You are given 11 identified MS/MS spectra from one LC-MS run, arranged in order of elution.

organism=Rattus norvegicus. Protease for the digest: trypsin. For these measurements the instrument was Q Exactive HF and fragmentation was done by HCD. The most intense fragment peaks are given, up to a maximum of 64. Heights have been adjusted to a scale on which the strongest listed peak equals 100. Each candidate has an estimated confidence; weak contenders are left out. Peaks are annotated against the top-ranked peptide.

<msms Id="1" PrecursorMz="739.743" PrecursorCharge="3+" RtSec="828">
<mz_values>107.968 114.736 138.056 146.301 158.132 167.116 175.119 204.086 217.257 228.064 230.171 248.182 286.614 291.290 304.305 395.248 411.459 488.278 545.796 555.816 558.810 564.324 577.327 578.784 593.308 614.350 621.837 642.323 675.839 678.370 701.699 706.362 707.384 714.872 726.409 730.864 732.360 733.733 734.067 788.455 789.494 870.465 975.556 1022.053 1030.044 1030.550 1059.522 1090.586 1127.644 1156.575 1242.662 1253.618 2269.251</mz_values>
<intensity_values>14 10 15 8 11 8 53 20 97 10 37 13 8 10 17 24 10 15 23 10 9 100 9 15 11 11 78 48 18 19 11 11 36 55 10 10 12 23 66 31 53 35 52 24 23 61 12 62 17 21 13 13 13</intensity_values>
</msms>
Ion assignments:
175.119 → y1 +R
642.323 → y6
1127.644 → y8 +QK[TMT6plex]
564.324 → y8^2
1242.662 → y9 +D
621.837 → y9^2
714.872 → y11^2 +AD
789.494 → b3 +[TMT6plex]-SK[TMT6plex]D
395.248 → b3^2
975.556 → b5 +AD
488.278 → b5^2
1090.586 → b6 +D
545.796 → b6^2
788.455 → b8^2 +QK[TMT6plex]
1022.053 → b13^2
555.816 → y8-NH3^2
706.362 → y11-NH3^2
733.733 → p-H2O^3
734.067 → p-NH3^3
230.171 → intact tag
Possible identities:
1. [TMT6plex]-SK[TMT6plex]DADDQK[TMT6plex]PGPSER - 90%
Explained intensity: 57%
Backbone bonds with an ion: 5 of 13

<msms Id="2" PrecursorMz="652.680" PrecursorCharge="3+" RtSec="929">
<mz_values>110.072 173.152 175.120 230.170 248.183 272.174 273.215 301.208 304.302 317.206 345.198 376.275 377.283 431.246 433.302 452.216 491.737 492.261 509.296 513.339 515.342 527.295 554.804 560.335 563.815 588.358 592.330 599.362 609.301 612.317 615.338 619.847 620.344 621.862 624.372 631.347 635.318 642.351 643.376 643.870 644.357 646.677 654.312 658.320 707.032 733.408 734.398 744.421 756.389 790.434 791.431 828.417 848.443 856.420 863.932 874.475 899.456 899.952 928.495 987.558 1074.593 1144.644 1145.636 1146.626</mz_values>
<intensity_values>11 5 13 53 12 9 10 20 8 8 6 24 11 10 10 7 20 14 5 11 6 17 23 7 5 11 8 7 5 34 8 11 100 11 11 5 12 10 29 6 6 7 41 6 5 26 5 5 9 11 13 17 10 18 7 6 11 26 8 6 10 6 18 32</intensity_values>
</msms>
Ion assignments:
376.275 → y1 +K[TMT6plex]
433.302 → y2 +G
733.408 → y6
848.443 → y7 +D
658.320 → y12^2
828.417 → y15^2 +PSR
301.208 → b1 +[TMT6plex]-A
554.804 → b9^2
612.317 → b10^2 +D
624.372 → b4-NH3
273.215 → a1
646.677 → p-H2O^3
230.170 → intact tag
Possible identities:
1. [TMT6plex]-APSRPPTGDDGGGEGK[TMT6plex] - 90%
Explained intensity: 28%
Backbone bonds with an ion: 6 of 15

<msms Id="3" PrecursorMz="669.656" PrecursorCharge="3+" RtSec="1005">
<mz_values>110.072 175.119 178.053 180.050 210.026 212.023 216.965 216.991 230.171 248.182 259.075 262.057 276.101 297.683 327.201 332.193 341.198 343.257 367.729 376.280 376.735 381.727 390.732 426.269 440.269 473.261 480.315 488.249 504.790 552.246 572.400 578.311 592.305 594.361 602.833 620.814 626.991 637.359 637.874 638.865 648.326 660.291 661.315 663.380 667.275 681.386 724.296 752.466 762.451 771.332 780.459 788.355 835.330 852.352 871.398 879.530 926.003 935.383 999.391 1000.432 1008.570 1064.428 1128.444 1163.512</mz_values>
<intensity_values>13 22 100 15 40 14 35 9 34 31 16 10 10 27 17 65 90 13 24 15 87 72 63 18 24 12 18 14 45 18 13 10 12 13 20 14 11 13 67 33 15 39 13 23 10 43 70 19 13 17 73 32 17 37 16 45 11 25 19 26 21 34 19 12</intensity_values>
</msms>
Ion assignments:
175.119 → y1 +R
552.246 → y4 +EM[Oxidation]T
667.275 → y5 +D
724.296 → y6 +G
852.352 → y7 +Q
999.391 → y8 +M[Oxidation]
1128.444 → y9 +E
343.257 → b1 +[TMT6plex]-I
480.315 → b2 +H
594.361 → b4 +GG
297.683 → b4^2
681.386 → b5 +S
341.198 → b5^2
780.459 → b6 +V
390.732 → b6^2
879.530 → b7 +V
440.269 → b7^2
1008.570 → b8 +E
504.790 → b8^2
578.311 → b9^2 +M[Oxidation]
488.249 → y4-CH4SO
788.355 → y7-CH4SO
835.330 → y7-NH3
1064.428 → y9-CH4SO
663.380 → b5-H2O
332.193 → b5-H2O^2
762.451 → b6-H2O
381.727 → b6-H2O^2
752.466 → a6
648.326 → p-CH4SO^3
276.101 → M[Oxidation]Q internal
110.072 → H immonium
230.171 → intact tag
Possible identities:
1. [TMT6plex]-IHGGSVVEM[Oxidation]QGDEM[Oxidation]TR - 99%
Explained intensity: 57%
Backbone bonds with an ion: 12 of 15

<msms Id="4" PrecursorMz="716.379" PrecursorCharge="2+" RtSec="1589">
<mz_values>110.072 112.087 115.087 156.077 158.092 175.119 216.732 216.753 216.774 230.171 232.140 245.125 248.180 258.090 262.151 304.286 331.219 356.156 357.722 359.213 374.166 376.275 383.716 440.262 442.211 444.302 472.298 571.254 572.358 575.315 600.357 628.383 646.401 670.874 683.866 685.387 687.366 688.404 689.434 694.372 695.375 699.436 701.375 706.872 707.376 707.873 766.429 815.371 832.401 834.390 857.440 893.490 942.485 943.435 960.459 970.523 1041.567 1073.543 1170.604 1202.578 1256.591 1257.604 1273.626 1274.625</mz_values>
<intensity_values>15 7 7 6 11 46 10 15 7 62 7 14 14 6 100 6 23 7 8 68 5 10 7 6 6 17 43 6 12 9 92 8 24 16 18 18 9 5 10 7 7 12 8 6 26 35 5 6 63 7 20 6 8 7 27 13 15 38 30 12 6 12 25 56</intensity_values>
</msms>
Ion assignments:
175.119 → y1 +R
262.151 → y2 +S
575.315 → y5 +LAE
832.401 → y7 +PC[Carbamidomethyl]
960.459 → y8 +Q
1073.543 → y9 +I
359.213 → b1 +[TMT6plex]-E
472.298 → b2 +I
600.357 → b3 +Q
857.440 → b5 +PC[Carbamidomethyl]
970.523 → b6 +L
1041.567 → b7 +A
1170.604 → b8 +E
158.092 → y1-NH3
245.125 → y2-NH3
374.166 → y3-NH3
815.371 → y7-NH3
943.435 → y8-NH3
331.219 → a1
444.302 → a2
572.358 → a3
707.376 → p-H2O^2
258.090 → PC[Carbamidomethyl] internal
442.211 → PC[Carbamidomethyl]LA internal
571.254 → PC[Carbamidomethyl]LAE internal
112.087 → R-NH3 immonium
230.171 → intact tag
707.873 → p-H2O^2 13C
Possible identities:
1. [TMT6plex]-EIQPC[Carbamidomethyl]LAESR - 99%
Explained intensity: 66%
Backbone bonds with an ion: 8 of 9

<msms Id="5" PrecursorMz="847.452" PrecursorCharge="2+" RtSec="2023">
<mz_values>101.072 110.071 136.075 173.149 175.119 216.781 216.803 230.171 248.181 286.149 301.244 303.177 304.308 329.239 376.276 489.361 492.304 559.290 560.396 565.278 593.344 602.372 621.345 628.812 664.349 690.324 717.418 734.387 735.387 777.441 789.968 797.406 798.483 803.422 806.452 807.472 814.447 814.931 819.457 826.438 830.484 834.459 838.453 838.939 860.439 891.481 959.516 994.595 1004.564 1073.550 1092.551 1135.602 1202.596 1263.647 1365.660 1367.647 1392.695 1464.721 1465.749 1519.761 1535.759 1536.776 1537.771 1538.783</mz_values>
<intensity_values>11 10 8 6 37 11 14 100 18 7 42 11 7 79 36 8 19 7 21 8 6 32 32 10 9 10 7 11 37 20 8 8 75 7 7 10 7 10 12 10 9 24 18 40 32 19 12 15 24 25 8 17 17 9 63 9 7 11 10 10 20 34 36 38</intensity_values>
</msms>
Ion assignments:
175.119 → y1 +R
303.177 → y2 +Q
559.290 → y4 +QQ
690.324 → y5 +M
803.422 → y6 +L
860.439 → y7 +G
959.516 → y8 +V
1073.550 → y9 +N
1202.596 → y10 +E
1365.660 → y11 +Y
329.239 → b1 +[TMT6plex]-V
492.304 → b2 +Y
621.345 → b3 +E
735.387 → b4 +N
834.459 → b5 +V
891.481 → b6 +G
1004.564 → b7 +L
1135.602 → b8 +M
1263.647 → b9 +Q
1519.761 → b11 +QQ
286.149 → y2-NH3
301.244 → a1
593.344 → a3
838.453 → p-H2O^2
838.939 → p-NH3^2
101.072 → Q immonium
136.075 → Y immonium
230.171 → intact tag
Possible identities:
1. [TMT6plex]-VYENVGLMQQQR - 99%
Explained intensity: 56%
Backbone bonds with an ion: 11 of 11

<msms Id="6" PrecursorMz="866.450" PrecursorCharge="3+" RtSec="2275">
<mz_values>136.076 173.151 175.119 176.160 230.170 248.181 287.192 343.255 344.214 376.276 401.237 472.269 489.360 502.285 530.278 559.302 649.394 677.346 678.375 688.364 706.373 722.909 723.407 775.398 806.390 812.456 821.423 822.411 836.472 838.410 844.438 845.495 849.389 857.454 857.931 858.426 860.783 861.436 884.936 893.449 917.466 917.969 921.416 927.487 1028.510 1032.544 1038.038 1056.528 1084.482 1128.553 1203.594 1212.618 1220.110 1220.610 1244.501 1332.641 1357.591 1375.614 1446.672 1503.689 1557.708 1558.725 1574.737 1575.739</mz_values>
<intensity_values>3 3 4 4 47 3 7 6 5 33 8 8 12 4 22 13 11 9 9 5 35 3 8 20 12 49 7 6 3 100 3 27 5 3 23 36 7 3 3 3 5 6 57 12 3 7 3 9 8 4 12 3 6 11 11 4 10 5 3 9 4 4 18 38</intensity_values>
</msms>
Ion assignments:
175.119 → y1 +R
893.449 → y7
884.936 → y12^2
1028.510 → y15^2 +TGE
343.255 → b1 +[TMT6plex]-L
722.909 → b9^2
917.466 → b12^2 +MEE
1038.038 → b14^2 +LQ
844.438 → b11-NH3^2
1203.594 → b17-NH3^2
860.783 → p-NH3^3
136.076 → Y immonium
230.170 → intact tag
917.969 → b12^2 13C
Possible identities:
1. [TMT6plex]-LQATGEK[TMT6plex]EEMEELQAYNR - 90%
Explained intensity: 13%
Backbone bonds with an ion: 8 of 17

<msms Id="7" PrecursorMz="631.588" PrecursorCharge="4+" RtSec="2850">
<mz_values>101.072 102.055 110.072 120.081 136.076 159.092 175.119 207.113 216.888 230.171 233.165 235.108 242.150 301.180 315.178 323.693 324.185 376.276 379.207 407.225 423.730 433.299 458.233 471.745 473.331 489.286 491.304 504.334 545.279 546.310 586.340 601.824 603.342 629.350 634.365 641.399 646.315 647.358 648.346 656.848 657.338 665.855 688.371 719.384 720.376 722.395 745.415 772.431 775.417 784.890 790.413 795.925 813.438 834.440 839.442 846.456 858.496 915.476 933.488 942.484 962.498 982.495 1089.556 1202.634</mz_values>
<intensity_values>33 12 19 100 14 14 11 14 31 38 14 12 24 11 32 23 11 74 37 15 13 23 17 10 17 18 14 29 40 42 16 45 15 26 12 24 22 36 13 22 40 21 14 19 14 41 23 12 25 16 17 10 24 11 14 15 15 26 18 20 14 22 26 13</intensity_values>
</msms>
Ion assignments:
376.276 → y1 +K[TMT6plex]
504.334 → y2 +Q
641.399 → y3 +H
813.438 → y5 +GD
407.225 → y5^2
942.484 → y6 +E
471.745 → y6^2
1089.556 → y7 +F
545.279 → y7^2
1202.634 → y8 +L
601.824 → y8^2
665.855 → y9^2 +Q
722.395 → y10^2 +L
795.925 → y11^2 +F
839.442 → y12^2 +S
489.286 → b3 +[TMT6plex]-GTT
546.310 → b4 +G
647.358 → b5 +T
775.417 → b6 +Q
846.456 → b7 +A
933.488 → b8 +S
656.848 → y9-H2O^2
657.338 → y9-NH3^2
629.350 → b5-H2O
915.476 → b8-H2O
207.113 → SF-CO internal
235.108 → SF internal
242.150 → LQ internal
101.072 → Q immonium
102.055 → E immonium
110.072 → H immonium
120.081 → F immonium
230.171 → intact tag
Possible identities:
1. [TMT6plex]-GTTGTQASFLQLFEGDHQK[TMT6plex] - 99%
Explained intensity: 63%
Backbone bonds with an ion: 15 of 18

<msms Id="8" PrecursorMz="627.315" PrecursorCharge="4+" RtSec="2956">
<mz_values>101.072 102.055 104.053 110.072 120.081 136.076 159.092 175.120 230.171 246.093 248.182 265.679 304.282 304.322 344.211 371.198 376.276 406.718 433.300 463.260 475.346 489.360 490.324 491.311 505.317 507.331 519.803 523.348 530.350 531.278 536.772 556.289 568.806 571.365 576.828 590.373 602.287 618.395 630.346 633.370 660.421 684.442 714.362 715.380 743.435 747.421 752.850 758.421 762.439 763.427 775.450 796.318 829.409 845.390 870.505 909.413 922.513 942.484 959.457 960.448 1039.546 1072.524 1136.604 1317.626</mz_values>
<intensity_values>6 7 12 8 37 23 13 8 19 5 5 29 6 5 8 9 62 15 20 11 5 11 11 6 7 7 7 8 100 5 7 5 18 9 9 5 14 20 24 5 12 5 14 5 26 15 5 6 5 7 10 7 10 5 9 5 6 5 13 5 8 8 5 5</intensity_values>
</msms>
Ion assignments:
376.276 → y1 +K[TMT6plex]
433.300 → y2 +G
530.350 → y3 +P
265.679 → y3^2
344.211 → b1 +[TMT6plex]-N
556.289 → b3 +PD
714.362 → b5 +GT
845.390 → b6 +M
959.457 → b7 +N
1072.524 → b8 +L
1317.626 → b10 +MN
102.055 → E immonium
104.053 → M immonium
159.092 → W immonium
230.171 → intact tag
Possible identities:
1. [TMT6plex]-NPDGTMNLMNWEC[Carbamidomethyl]AIPGK[TMT6plex] - 99%
Explained intensity: 41%
Backbone bonds with an ion: 10 of 17

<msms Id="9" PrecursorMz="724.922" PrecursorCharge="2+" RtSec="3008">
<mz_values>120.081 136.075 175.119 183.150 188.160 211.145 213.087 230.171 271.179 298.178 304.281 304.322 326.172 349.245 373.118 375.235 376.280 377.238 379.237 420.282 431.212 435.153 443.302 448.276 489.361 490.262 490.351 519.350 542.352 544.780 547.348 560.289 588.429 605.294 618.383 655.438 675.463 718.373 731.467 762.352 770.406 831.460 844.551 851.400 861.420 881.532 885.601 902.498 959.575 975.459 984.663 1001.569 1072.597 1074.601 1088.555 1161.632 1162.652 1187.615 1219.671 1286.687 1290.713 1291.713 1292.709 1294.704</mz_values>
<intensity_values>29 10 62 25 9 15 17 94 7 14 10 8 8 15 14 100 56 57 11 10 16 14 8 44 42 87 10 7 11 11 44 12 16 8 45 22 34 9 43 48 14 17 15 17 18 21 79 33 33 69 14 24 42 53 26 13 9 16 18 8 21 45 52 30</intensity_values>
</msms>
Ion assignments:
175.119 → y1 +R
375.235 → y3 +SI
490.262 → y4 +D
605.294 → y5 +D
718.373 → y6 +L
831.460 → y7 +L
902.498 → y8 +A
1001.569 → y9 +V
1072.597 → y10 +A
377.238 → b1 +[TMT6plex]-F
448.276 → b2 +A
547.348 → b3 +V
618.383 → b4 +A
731.467 → b5 +L
844.551 → b6 +L
959.575 → b7 +D
1074.601 → b8 +D
1161.632 → b9 +S
271.179 → y2-NH3
349.245 → a1
420.282 → a2
519.350 → a3
120.081 → F immonium
230.171 → intact tag
Possible identities:
1. [TMT6plex]-FAVALLDDSIR - 99%
Explained intensity: 50%
Backbone bonds with an ion: 10 of 10

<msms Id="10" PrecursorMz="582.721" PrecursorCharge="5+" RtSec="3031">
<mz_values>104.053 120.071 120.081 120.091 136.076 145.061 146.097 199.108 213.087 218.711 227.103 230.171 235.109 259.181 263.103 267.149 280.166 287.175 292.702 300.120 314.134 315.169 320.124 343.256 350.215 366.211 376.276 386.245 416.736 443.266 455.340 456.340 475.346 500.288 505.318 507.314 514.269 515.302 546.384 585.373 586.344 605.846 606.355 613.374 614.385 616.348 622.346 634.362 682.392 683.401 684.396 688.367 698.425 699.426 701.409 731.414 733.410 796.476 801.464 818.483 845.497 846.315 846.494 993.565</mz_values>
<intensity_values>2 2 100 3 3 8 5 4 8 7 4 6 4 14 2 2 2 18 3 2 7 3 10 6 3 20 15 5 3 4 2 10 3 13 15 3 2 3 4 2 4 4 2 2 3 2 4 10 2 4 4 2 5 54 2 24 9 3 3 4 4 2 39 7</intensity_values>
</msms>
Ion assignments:
376.276 → y1 +K[TMT6plex]
475.346 → y2 +V
546.384 → y3 +A
605.846 → y9^2
515.302 → b3 +[TMT6plex]-VEG
586.344 → b4 +A
733.410 → b5 +F
104.053 → M immonium
120.081 → F immonium
230.171 → intact tag
Possible identities:
1. [TMT6plex]-VEGAFPVTMLPGDGVGPELMHAVK[TMT6plex] - 90%
Explained intensity: 28%
Backbone bonds with an ion: 7 of 23

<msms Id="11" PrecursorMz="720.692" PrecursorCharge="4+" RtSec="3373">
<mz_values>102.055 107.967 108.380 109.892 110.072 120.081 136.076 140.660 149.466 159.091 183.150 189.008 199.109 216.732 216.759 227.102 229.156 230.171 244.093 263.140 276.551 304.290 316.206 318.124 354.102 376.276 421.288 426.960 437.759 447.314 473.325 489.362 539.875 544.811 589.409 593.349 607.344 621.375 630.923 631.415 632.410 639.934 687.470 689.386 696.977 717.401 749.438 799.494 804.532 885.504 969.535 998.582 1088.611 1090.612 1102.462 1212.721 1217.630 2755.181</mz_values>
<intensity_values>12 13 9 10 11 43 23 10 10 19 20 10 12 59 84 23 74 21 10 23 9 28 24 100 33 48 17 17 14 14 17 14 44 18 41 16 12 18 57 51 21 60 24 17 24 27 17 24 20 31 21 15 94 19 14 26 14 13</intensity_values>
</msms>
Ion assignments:
621.375 → y5
749.438 → y6 +Q
1088.611 → y9 +PEL
544.811 → y9^2
539.875 → b6^2
589.409 → b7^2 +V
639.934 → b8^2 +T
630.923 → b8-H2O^2
631.415 → b8-NH3^2
687.470 → b9-H2O^2
102.055 → E immonium
136.076 → Y immonium
230.171 → intact tag
Possible identities:
1. [TMT6plex]-K[TMT6plex]LAPPLVTLLSAEPELQYVALR - 90%
Explained intensity: 31%
Backbone bonds with an ion: 6 of 21